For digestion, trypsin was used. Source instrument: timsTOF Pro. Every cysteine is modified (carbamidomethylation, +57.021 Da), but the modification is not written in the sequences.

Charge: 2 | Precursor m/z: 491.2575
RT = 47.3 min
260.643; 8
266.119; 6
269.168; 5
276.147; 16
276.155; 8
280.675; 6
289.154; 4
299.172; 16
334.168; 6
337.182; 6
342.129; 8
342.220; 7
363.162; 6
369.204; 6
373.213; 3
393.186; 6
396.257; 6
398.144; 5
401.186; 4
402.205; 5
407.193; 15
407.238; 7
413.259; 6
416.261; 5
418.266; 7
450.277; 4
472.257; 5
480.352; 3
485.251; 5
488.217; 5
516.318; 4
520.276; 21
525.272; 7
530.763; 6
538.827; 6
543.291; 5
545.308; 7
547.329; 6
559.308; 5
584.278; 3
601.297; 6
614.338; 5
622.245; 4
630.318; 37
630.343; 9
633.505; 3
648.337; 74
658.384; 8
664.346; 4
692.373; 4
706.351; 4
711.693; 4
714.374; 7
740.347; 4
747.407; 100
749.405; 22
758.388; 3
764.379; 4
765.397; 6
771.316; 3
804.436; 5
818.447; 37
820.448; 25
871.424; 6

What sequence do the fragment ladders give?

Given a precursor m/z of 491.2575 and a charge of 2+, the neutral mass equals 980.500 Da.

Beginning at water plus a proton (19.018), read the y ions from the C-terminus:
y2 276.155: +257.137 = a mass that would fit E + K, or R + T
y3 407.193: +131.038 = M
y4 520.276: +113.083 = L/I
y5 648.337: +128.061 = Q
y6 747.407: +99.070 = V
y7 818.447: +71.040 = A
From the final y ion to the whole peptide (MH+): 163.06 = Y

These singly charged ions give only part of the sequence: YAVQLM(257.137 Da). L stands for leucine or isoleucine, which have the same mass.

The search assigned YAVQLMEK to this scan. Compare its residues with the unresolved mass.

257.137 Da is EK, whose residues add up to 257.138.
Calculated mass 980.500 Da; observed 980.500 Da.

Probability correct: 99%
Peak annotations: 747.407 y6 | 648.337 y5 | 818.447 y7 | 630.318 y5-H2O | 520.276 y4 | 299.172 internal AVQ | 407.193 y3 | 276.155 y2 | 260.643 y4^2 | 472.257 internal VQLM | 706.351 b6